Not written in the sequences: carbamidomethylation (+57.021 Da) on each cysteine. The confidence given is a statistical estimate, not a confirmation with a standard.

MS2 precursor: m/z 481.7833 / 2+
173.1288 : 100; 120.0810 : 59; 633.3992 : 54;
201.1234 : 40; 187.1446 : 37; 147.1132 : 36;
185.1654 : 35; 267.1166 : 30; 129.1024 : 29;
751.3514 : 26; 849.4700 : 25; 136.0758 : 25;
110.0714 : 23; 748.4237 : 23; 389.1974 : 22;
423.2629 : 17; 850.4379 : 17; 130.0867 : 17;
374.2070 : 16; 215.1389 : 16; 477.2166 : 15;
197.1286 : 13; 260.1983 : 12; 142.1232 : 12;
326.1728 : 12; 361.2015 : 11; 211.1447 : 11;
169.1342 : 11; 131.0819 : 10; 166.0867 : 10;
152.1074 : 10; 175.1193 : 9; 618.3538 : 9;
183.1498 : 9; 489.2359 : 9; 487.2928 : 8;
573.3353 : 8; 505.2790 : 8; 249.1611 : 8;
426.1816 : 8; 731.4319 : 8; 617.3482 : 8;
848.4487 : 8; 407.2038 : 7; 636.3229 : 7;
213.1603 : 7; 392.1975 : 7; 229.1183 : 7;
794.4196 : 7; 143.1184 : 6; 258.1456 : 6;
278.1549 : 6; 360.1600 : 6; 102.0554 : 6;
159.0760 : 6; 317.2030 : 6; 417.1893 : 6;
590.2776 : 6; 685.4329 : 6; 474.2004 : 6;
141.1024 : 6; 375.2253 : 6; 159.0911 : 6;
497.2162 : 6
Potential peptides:
#1 LTDPLYIK, almost certain
Error: +3.8 ppm
Explained intensity: 35%
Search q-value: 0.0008
Observed mass: 961.552 Da
Residues whose order the peaks leave open: P4-L5
Matched peaks: y5 at 633.3992; a2 at 187.1446; y1 at 147.1132; y1-H2O at 129.1024; y7 at 849.4700; immonium Y at 136.0758; y6 at 748.4237; y3 at 423.2629; y1-NH3 at 130.0867; int. PLY at 374.2070; b2 at 215.1389; b2-H2O at 197.1286; y2 at 260.1983; int. DPL at 326.1728; int. DPLY at 489.2359; int. PLYI at 487.2928; y5^2 at 317.2030
Likely co-fragmented peptide: IVDMLNMK (2+, m/z 482.26): b2 at 213.1603; y2 at 278.1549; y3 at 392.1975; y4 at 505.2790; y5 at 636.3229; y6 at 751.3514

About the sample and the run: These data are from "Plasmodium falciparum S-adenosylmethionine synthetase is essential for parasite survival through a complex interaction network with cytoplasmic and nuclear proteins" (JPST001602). Conditions of this sample: organism: Plasmodium falciparum; strain: NF54; extract: streptavidin pull-down of biotinylated proteins; method: nanoLC-MS/MS Orbitrap Exploris 480 DDA positive mode. Digestion was done with trypsin. The method of fragmentation was HCD.